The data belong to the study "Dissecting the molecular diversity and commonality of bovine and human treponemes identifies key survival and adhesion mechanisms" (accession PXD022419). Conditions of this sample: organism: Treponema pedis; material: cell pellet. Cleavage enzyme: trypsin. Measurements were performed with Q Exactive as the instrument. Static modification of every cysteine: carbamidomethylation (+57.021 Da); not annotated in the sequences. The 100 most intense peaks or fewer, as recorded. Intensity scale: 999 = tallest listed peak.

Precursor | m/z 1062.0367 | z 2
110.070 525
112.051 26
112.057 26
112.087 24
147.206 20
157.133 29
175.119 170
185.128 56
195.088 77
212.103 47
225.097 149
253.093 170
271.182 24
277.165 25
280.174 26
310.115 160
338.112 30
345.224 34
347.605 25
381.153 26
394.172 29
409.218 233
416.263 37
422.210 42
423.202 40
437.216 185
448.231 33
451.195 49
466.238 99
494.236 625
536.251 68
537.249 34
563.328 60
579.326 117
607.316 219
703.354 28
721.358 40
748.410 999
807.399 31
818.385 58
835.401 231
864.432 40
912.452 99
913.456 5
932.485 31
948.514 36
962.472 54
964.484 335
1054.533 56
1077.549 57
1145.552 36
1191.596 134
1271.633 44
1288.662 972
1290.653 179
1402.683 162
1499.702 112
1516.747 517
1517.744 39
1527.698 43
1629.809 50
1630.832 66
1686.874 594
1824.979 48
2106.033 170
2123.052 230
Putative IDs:
1. AIDHGINNPNITDGQFAGLR (confidence 99%)
Modifications: none; Elemental formula: C91H143N29O30; Precursor error: +1.5 ppm; Matched intensity: 86%; Bonds covered: 15 of 19; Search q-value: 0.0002; From protein: 5'-nucleotidase (TPE_0395, S6A2R0); Residues: 465-484; Precursor neutral mass: 2122.059 Da
Fragment ions: 110.070 immonium H; 112.087 immonium R-NH3; 157.133 a2; 175.119 y1; 185.128 b2; 195.088 int. HG; 212.103 int. NP; 225.097 int. DH-CO; 253.093 int. DH; 271.182 y2-NH3; 310.115 int. DHG; 345.224 y3; 409.218 a4; 416.263 y4; 422.210 int. HGIN; 437.216 b4; 466.238 a5; 494.236 b5; 563.328 y5; 579.326 a6; 607.316 b6; 703.354 b7-H2O; 721.358 b7; 748.410 y7; 818.385 b8-NH3; 835.401 b8; 912.452 y17++; 964.484 y9; 1077.549 y10; 1191.596 y11; 1271.633 y12-NH3; 1288.662 y12; 1402.683 y13; 1499.702 y14-NH3; 1516.747 y14; 1517.744 y14 13C; 1629.809 y15; 1686.874 y16; 2123.052 parent